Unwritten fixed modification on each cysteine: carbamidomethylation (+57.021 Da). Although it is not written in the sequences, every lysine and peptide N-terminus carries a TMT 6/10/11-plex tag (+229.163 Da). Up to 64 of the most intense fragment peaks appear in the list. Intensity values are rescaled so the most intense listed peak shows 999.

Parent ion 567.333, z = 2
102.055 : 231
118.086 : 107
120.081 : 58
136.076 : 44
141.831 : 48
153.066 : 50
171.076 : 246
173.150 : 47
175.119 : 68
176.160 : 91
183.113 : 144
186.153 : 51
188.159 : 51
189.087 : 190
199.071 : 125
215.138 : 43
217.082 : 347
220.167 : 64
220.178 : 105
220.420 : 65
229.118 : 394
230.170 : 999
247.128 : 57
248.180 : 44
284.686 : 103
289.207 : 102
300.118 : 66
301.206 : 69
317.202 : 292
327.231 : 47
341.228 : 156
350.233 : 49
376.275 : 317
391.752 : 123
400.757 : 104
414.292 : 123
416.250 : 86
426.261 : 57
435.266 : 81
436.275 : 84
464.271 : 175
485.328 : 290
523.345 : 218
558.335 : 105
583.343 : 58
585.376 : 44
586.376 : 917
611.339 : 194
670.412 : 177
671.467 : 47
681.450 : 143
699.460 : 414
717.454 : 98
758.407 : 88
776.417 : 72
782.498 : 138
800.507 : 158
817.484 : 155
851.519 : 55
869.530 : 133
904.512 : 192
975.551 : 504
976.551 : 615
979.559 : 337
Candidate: ALATLTSEV - secure, 99%
Elemental formula: C47[13C]4H89N10[15N]O17 | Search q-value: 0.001 | Order not shown by the fragments: none
Peak annotations: 230.170 [cleaved tag]; 586.376 [b_4]; 699.460 [b_5]; 229.118 [y_2-H2O]; 485.328 [b_3]; 102.055 [Imm-E]; 800.507 [b_6]; 681.450 [b_5-H2O]; 782.498 [b_6-H2O]; 869.530 [b_7-H2O]; 414.292 [b_2]; 118.086 [y_1]; 558.335 [precursor-H2O 2+]; 301.206 [b_1]; 247.128 [y_2]; 671.467 [a_5]

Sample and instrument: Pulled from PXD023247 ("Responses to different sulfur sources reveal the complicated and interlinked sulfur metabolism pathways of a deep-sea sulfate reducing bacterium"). The sample is from Oceanidesulfovibrio marinus. For digestion, trypsin was used. Fragmentation was carried out by HCD, with Q Exactive Plus as the instrument.